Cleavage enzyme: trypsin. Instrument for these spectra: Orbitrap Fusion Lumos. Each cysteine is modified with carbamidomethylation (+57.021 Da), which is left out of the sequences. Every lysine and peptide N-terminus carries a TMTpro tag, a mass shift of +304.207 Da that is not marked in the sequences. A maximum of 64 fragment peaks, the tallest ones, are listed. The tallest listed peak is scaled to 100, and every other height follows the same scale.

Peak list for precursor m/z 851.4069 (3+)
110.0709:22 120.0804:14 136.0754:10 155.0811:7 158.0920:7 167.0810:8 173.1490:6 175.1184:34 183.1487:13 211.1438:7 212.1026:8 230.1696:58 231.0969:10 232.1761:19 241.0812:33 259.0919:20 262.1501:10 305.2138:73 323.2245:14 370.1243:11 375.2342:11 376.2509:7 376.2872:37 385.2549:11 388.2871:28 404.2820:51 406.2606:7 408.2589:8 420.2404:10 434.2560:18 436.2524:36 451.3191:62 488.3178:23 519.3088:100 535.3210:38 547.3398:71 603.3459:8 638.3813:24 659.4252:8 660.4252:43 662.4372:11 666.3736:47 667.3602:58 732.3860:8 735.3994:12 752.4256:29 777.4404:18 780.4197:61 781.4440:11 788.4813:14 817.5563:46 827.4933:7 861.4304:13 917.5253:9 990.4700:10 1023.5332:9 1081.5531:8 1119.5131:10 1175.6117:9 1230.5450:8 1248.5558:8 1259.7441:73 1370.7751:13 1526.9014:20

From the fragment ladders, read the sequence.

The 3+ precursor ion, m/z 851.4069, has neutral mass 2551.199 Da.

y fragments, read from the C-terminus, starting with one water and one proton (19.018):
y1 175.1184: +156.1006 = R
y2 262.1501: +87.0317 = S
y3 375.2342: +113.0841 = L/I
y4 488.3178: +113.0836 = L/I
y5 603.3459: +115.0281 = D
y6 732.3860: +129.0401 = E
y7 861.4304: +129.0444 = E
y8 990.4700: +129.0396 = E
y9 1119.5131: +129.0431 = E
y10 1248.5558: +129.0427 = E
Beyond the last y ion, up to the whole peptide (MH+): 1303.65 = a gap that this step does not resolve

b fragments, read from the N-terminus, starting with one proton (1.007):
b1 434.2560: +433.2487 = E with the terminal +304.21
b2 547.3398: +113.0838 = L/I
b3 660.4252: +113.0854 = L/I
b4 788.4813: +128.0561 = Q
b5 917.5253: +129.0440 = E
b7 1175.6117: +258.0864 = a gap consistent with E + E

Between the cleavages of b 1175.6117 and y 1248.5558, by the precursor mass: 129.05 = E

So far the sequence reads ELLQE<gap 258.0864>EEEEEEDLLSR, with masses in place of the unread parts. Mass does not tell L from I, so L stands for either.

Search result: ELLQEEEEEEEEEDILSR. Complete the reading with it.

EE accounts for the 258.0864 gap (calc. 258.085).
Calculated mass 2551.199 Da; observed 2551.199 Da.

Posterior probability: 99%
Annotated peaks:
y1-NH3: 158.0920
y1: 175.1184
y2: 262.1501
cleaved tag: 305.2138
y3: 375.2342
a1: 406.2606
b1: 434.2560
y4: 488.3178
b2: 547.3398
y5: 603.3459
b3: 660.4252
y6: 732.3860
b4: 788.4813
y7: 861.4304
b5: 917.5253
y8: 990.4700
y9: 1119.5131
b7: 1175.6117
y10-H2O: 1230.5450
y10: 1248.5558